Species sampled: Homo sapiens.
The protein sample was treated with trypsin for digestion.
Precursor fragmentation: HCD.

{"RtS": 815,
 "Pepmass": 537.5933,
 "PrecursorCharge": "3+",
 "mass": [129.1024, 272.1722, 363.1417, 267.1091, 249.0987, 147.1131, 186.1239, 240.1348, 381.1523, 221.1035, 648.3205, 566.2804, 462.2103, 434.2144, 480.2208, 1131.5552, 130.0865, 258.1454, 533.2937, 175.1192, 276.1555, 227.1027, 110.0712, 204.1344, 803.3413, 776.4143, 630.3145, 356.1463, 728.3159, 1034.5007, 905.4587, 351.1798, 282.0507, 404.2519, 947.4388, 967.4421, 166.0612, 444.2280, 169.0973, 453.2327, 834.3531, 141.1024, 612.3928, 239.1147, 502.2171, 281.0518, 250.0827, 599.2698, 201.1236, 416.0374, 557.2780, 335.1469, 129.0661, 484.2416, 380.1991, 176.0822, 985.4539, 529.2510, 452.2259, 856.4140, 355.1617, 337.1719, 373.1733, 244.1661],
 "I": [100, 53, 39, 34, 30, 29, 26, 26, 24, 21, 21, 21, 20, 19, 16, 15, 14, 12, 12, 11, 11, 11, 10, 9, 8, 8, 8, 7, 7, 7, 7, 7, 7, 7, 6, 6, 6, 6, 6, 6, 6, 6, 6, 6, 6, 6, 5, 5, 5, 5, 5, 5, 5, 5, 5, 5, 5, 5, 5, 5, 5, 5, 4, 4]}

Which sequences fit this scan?
EHNVPEEKDEKEK - 99%

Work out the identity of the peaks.
- imm H, 110.0712
- y1-H2O, 129.1024
- y1-NH3, 130.0865
- y1, 147.1131
- int. PE, 227.1027
- a2, 239.1147
- b2-H2O, 249.0987
- y2-H2O, 258.1454
- b2, 267.1091
- y2, 276.1555
- int. HNV, 351.1798
- int. EKD-H2O, 355.1617
- int. PEE, 356.1463
- b3-H2O, 363.1417
- int. EKD, 373.1733
- y6-NH3++, 380.1991
- b3, 381.1523
- y3, 404.2519
- y7-H2O++, 444.2280
- a4, 452.2259
- y7++, 453.2327
- b4-H2O, 462.2103
- b4, 480.2208
- int. PEEK, 484.2416
- int. EEKD, 502.2171
- y4, 533.2937
- y9-H2O++, 557.2780
- y9++, 566.2804
- int. PEEKD, 599.2698
- y5-H2O, 630.3145
- y5, 648.3205
- int. PEEKDE, 728.3159
- y6, 776.4143
- y7, 905.4587
- y8, 1034.5007
- y9, 1131.5552

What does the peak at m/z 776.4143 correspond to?
That peak, m/z 776.4143, is y6: the last 6 residues (KDEKEK), charge 1+.